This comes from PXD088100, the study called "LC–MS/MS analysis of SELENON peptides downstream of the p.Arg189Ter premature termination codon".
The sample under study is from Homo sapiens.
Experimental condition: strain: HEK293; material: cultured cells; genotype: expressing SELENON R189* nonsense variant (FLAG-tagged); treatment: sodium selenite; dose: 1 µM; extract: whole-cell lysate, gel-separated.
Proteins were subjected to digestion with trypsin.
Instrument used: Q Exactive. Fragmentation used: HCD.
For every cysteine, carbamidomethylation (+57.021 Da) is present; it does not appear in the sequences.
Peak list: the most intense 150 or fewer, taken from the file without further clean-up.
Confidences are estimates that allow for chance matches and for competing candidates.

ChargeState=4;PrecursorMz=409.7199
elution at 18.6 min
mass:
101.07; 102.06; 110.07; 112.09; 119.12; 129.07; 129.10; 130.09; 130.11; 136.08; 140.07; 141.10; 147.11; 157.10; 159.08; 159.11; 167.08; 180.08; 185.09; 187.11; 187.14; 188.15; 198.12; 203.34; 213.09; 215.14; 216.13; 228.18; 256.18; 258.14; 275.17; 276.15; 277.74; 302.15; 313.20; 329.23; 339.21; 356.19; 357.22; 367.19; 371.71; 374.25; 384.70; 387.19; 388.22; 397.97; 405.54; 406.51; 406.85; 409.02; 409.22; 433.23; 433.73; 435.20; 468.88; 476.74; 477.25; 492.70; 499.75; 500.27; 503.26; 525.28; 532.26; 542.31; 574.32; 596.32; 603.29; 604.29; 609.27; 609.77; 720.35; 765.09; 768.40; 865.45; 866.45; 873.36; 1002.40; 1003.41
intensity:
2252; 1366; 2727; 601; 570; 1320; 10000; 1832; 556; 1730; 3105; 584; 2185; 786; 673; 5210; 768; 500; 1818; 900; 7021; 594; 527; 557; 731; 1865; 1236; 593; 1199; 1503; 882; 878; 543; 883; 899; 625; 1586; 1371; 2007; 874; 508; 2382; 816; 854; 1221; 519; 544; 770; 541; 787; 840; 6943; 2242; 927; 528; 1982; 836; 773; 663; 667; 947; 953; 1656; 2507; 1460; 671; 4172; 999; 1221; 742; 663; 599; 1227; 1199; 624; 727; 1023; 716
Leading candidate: RVTQGAASPGHGIQEK
P(correct): 0.99
PTMs: none; Source protein: Sp110 nuclear body protein (SP110, Q9HB58); Organism: Homo sapiens; Neutral mass: 1634.850 Da; Residues whose order the peaks leave open: R1-V2, Q4-G5, G12-Q14
Labelled peaks: 101.07 imm(Q), 102.06 imm(E), 110.07 imm(H), 112.09 imm(R-NH3), 129.10 y1-H2O+, 130.09 y1-NH3+, 130.11 y1-H2O+ 13C, 147.11 y1+, 228.18 a2+, 256.18 b2+, 258.14 y2-H2O+, 276.15 y2+, 329.23 a3+, 339.21 b3-H2O+, 356.19 y6++, 357.22 b3+, 384.70 y7++, 387.19 y3-NH3+, 433.23 y8++, 433.73 y8++ 13C, 476.74 y9++, 477.25 y9++ 13C, 500.27 y4-NH3+, 503.26 y10-H2O++, 525.28 b5-NH3+, 542.31 b5+, 574.32 y5+, 768.40 y7+, 865.45 y8+, 866.45 y8+ 13C